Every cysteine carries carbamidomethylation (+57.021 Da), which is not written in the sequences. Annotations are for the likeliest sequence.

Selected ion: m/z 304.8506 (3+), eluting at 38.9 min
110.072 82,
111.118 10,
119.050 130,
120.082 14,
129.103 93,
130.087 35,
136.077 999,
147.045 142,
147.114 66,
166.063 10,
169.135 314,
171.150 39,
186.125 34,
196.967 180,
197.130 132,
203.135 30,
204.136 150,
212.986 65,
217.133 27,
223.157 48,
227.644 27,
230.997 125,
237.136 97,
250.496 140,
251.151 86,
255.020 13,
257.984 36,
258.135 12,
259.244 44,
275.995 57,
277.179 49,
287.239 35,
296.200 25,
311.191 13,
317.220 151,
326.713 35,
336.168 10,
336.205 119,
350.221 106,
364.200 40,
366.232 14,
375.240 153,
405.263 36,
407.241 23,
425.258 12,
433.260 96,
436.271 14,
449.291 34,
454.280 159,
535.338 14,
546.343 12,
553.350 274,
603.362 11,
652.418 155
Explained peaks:
147.114: y1 +K
204.136: y2 +G
317.220: y3 +I
454.280: y4 +H
227.644: y4²⁺
553.350: y5 +V
277.179: y5²⁺
652.418: y6 +V
326.713: y6²⁺
375.240: y7²⁺ +P
250.496: y7³⁺
129.103: y1-H2O
130.087: y1-NH3
186.125: y2-H2O
436.271: y4-H2O
169.135: int. PV-CO
197.130: int. PV
223.157: int. HI-CO
237.136: int. VH
251.151: int. HI
296.200: int. PVV
336.205: int. VVH
350.221: int. VHI
407.241: int. VHIG
433.260: int. PVVH
449.291: int. VVHI
546.343: int. PVVHI
603.362: int. PVVHIG
110.072: Imm-H
136.077: Imm-Y
Putative peptide: YPVVHIGK
Posterior probability: 99%
Other possibilities: -
Modified residues: none
Monoisotopic mass: 911.5229 Da
Precursor mass error: +7.7 ppm
Share of listed intensity explained: 77%
Protein match: Procollagen-lysine,2-oxoglutarate 5-dioxygenase 2 (PLOD2, O00469)
Species: Homo sapiens
Order not fixed by the main ion series: none

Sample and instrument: The sample derives from Homo sapiens. enzyme=trypsin. Ion dissociation was performed by HCD.